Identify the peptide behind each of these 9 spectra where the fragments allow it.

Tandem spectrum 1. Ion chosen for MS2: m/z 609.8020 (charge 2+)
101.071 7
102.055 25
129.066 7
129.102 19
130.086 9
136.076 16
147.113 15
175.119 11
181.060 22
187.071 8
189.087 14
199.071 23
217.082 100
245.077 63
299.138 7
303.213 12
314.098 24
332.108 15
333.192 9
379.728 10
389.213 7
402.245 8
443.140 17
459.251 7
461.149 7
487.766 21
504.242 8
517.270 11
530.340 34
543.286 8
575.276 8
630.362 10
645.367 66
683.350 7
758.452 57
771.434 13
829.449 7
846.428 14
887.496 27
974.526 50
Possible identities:
* DESEIN(deam)NIRK (prob. 98%)
Marked peaks:
217.082 a2
645.367 y5
245.077 b2
758.452 y6
974.526 y8
530.340 y4
887.496 y7
102.055 immonium E
314.098 b3-18
487.766 y8^2
129.102 y1-18
443.140 b4-18
332.108 b3
147.113 y1
303.213 y2
379.728 y6^2
130.086 y1-17
543.286 y9-18^2
461.149 b4

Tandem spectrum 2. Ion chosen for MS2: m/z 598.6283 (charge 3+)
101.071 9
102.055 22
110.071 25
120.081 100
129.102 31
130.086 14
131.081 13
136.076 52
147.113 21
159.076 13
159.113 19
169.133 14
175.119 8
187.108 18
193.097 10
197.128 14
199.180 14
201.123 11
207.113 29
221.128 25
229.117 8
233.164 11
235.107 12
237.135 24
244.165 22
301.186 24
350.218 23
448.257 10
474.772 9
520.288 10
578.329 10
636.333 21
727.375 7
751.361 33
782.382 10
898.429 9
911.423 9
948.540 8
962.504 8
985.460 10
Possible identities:
* VHLLDTESFDSTFGPK isolated at M+1 (prob. 99%)
Marked peaks:
120.081 immonium F
751.361 y7
129.102 y1-18
207.113 internal SF-28
110.071 immonium H
237.135 b2
301.186 y3
350.218 b3
244.165 y2
102.055 immonium E
147.113 y1
636.333 y6
130.086 y1-17
235.107 internal SF
201.123 internal LD-28
448.257 y4
985.460 y9
578.329 b5
898.429 y8
229.117 internal LD

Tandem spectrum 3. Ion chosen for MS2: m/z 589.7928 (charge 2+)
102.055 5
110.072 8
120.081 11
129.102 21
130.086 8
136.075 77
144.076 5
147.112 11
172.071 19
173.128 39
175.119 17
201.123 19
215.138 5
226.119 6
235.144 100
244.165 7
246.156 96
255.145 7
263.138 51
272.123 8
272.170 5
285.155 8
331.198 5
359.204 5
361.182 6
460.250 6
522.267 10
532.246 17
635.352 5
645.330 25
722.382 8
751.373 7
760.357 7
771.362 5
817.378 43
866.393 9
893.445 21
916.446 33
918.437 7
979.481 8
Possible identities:
* VYVGDLGNN(deam)AR (prob. 98%)
Marked peaks:
235.144 a2
246.156 y2
136.075 immonium Y
263.138 b2
817.378 y8
916.446 y9
645.330 y6
172.071 internal GN
532.246 y5
175.119 y1
272.123 internal VGD
285.155 internal LGN
760.357 y7
361.182 y3
144.076 internal GN-28

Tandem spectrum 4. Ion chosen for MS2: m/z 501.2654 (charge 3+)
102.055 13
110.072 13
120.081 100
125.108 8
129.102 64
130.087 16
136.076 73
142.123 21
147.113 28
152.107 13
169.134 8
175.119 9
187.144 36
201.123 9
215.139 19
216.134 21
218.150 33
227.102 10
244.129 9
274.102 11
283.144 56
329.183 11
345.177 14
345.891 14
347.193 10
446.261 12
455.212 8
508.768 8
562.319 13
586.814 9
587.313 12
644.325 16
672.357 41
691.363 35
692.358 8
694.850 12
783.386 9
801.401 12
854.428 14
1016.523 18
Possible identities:
* LTN(deam)GVSKEPEVEAK (prob. 90%)
Marked peaks:
129.102 y1-18
672.357 y6
187.144 a2
218.150 y2
147.113 y1
215.139 b2
1016.523 y9
644.325 y12^2
130.087 y1-17
345.177 internal SKE
102.055 immonium E
801.401 y7
446.261 y4
694.850 y13^2
587.313 y11^2 isotope
329.183 y3-18
274.102 internal TN(deam)G
347.193 y3
586.814 y11^2
201.123 y2-17
783.386 y7-18
244.129 internal GVS
508.768 y9^2
455.212 internal EPEV

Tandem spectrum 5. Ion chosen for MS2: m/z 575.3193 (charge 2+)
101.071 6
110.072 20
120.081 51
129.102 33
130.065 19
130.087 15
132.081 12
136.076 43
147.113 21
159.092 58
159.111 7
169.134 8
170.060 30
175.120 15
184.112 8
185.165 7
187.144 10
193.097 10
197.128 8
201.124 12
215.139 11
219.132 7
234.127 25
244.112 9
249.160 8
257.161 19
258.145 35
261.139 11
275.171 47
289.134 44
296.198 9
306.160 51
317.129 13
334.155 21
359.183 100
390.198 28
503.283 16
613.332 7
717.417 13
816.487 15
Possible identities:
* WFVTILN(deam)QK (prob. 99%)
Marked peaks:
159.092 immonium W
120.081 immonium F
306.160 a2
275.171 y2
258.145 y2-17
129.102 y1-18
390.198 y3
334.155 b2
147.113 y1
257.161 y2-18
503.283 y4
130.087 y1-17
816.487 y7
717.417 y6
201.124 internal VT
215.139 internal TI
187.144 internal TI-28
197.128 internal TI-18
101.071 immonium Q

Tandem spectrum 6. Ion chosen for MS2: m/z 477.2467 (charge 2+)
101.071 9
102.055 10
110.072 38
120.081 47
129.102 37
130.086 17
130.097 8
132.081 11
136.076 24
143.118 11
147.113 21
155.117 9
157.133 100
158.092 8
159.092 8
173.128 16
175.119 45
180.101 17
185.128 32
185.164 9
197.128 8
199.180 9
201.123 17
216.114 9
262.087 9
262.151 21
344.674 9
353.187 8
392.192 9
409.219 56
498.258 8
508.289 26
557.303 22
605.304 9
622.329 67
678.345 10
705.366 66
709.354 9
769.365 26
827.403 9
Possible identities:
* ALM(ox)NVFSR (prob. 99%)
Marked peaks:
157.133 a2
622.329 y5
705.366 y6-64
409.219 y3
120.081 immonium F
175.119 y1
185.128 b2
769.365 y6
508.289 y4
262.151 y2
392.192 y3-17
605.304 y5-17
262.087 internal M(ox)N
158.092 y1-17

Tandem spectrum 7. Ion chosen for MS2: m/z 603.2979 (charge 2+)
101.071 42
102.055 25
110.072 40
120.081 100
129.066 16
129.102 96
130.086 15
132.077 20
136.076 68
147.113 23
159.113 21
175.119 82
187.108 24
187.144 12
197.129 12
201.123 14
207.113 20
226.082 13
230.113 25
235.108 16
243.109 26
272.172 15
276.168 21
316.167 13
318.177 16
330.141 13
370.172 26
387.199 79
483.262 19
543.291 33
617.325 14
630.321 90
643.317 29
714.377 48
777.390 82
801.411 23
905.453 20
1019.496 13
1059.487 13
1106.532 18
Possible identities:
* VSNQFSGVPDR (prob. 75%)
* another sequence or form (prob. 25%)
Marked peaks:
120.081 immonium F
630.321 y6
175.119 y1
777.390 y7
387.199 y3
101.071 immonium Q
543.291 y5
243.109 internal NQ
370.172 y3-17
187.108 b2
159.113 a2
905.453 y8
207.113 internal FS-28
1106.532 y10
235.108 internal FS
330.141 internal SNQ
1019.496 y9
197.129 internal VP

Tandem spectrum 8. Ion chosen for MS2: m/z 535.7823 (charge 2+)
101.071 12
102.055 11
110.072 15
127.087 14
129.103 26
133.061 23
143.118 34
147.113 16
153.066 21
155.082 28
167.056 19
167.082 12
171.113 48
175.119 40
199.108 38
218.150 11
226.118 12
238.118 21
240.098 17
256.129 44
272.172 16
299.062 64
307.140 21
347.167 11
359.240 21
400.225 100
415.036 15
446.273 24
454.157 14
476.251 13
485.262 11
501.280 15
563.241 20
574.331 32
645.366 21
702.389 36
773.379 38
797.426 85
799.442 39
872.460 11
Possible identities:
* TPGP(ox)GAQSALR (prob. 35%)
* another sequence or form (prob. 65%)
Marked peaks:
797.426 y8-18
171.113 a2
256.129 b3
175.119 y1
199.108 b2
702.389 y7
574.331 y5
155.082 internal PG
446.273 y4
359.240 y3
645.366 y6
238.118 b3-18
127.087 internal PG-28
476.251 y10-18^2
101.071 immonium Q
872.460 y9
485.262 y10^2

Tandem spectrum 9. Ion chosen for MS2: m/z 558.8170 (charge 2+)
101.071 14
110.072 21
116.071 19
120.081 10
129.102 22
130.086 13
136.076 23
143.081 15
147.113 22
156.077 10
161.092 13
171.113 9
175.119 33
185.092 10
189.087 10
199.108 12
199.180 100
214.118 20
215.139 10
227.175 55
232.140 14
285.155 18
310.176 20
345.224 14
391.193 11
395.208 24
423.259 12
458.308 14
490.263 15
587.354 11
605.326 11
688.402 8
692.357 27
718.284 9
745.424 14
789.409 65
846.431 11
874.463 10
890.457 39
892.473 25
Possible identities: unassigned

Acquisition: This sample is of Drosophila melanogaster origin. The protein sample was treated with trypsin for digestion. Which instrument and fragmentation? Q Exactive and HCD.